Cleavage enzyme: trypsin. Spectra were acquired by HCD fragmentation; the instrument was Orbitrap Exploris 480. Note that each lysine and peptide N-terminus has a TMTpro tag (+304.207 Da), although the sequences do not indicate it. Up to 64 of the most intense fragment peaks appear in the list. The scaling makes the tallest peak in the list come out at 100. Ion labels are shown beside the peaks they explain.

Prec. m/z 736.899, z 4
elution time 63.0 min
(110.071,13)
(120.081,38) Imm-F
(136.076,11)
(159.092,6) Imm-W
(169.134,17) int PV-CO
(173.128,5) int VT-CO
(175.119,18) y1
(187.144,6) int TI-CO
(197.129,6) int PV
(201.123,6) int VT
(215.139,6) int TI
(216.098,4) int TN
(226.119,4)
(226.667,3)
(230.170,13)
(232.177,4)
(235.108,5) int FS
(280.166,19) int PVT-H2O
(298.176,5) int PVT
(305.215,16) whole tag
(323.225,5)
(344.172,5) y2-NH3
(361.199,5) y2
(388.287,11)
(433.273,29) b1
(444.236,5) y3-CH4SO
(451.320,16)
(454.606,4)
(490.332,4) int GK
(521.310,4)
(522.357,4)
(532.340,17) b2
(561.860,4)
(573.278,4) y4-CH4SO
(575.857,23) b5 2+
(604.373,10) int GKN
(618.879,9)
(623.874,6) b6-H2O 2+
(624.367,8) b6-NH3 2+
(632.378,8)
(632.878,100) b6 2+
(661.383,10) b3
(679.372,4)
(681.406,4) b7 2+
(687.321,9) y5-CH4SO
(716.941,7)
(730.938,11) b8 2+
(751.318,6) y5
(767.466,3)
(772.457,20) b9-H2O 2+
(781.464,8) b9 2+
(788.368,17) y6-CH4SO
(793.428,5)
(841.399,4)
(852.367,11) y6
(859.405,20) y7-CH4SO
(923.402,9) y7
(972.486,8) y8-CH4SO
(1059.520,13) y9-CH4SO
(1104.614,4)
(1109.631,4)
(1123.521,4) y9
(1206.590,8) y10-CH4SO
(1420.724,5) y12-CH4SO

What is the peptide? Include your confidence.
QVEGKNPVTIFSLATNEM(ox)WR [99%]